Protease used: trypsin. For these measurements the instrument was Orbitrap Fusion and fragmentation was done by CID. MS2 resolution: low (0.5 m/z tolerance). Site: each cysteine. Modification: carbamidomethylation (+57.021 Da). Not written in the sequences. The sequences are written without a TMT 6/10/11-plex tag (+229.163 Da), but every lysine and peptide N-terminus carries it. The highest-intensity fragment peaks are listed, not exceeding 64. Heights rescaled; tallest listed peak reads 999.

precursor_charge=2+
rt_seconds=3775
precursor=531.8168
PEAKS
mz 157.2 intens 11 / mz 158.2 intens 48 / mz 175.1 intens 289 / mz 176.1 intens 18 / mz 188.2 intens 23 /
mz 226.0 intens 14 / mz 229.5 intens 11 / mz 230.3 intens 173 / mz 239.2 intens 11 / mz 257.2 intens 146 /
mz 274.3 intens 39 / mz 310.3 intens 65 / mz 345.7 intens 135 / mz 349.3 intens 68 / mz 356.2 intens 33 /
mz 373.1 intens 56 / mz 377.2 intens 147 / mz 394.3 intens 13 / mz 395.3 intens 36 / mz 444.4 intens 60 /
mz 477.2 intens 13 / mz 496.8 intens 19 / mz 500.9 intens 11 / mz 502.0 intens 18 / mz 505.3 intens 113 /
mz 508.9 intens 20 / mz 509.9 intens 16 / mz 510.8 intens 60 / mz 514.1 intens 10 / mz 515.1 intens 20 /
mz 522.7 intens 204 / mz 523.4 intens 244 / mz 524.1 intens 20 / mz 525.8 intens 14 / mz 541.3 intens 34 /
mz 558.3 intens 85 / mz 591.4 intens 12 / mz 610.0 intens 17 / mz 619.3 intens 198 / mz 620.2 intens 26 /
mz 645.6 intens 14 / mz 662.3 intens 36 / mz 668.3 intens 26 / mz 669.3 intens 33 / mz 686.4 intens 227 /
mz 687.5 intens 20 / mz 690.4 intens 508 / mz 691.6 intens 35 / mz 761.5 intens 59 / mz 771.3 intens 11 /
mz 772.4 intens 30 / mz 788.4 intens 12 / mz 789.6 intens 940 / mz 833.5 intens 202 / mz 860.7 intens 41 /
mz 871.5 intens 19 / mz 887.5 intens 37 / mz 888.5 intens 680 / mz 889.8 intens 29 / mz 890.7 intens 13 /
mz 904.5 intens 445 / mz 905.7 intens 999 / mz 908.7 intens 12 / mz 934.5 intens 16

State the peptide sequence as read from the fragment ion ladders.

Precursor at m/z 531.8168 and 2+, hence neutral mass 1061.619 Da.

Starting from water plus a proton (19.018), the y series reads from the C-terminus:
y1 175.1: +156.1 = R
y2 274.3: +99.2 = V
y3 373.1: +98.8 = V
y4 444.4: +71.3 = A
y5 558.3: +113.9 = N
y6 686.4: +128.1 = Q
Last y ion to whole peptide (MH+): 376.2 = F with the terminal +229.16

Stepping through the b ions from the N-terminus, beginning from a proton (1.007):
b1 377.2: +376.2 = F with the terminal +229.16
b2 505.3: +128.1 = Q
b3 619.3: +114.0 = N
b4 690.4: +71.1 = A
b5 789.6: +99.2 = V
b6 888.5: +98.9 = V
Taking water and the last b ion from MH+ leaves 156.1 = R

The peptide assignment is FQNAVVR, for which the calculated mass is 1061.618 Da.

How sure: 99%
Peak labels:
y1: 175.1
y2: 274.3
y3: 373.1
y4: 444.4
y5: 558.3
y6: 686.4
b1: 377.2
b2: 505.3
b3: 619.3
b4: 690.4
b5: 789.6
b6: 888.5
y1-NH3: 158.2
y2-NH3: 257.2
y3-NH3: 356.2
y5-NH3: 541.3
y6-H2O: 668.3
y6-NH3: 669.3
b5-NH3: 772.4
a1: 349.3
a4: 662.3
a5: 761.5
prec-H2O^2: 522.7
b3 isotope: 620.2
y6 isotope: 687.5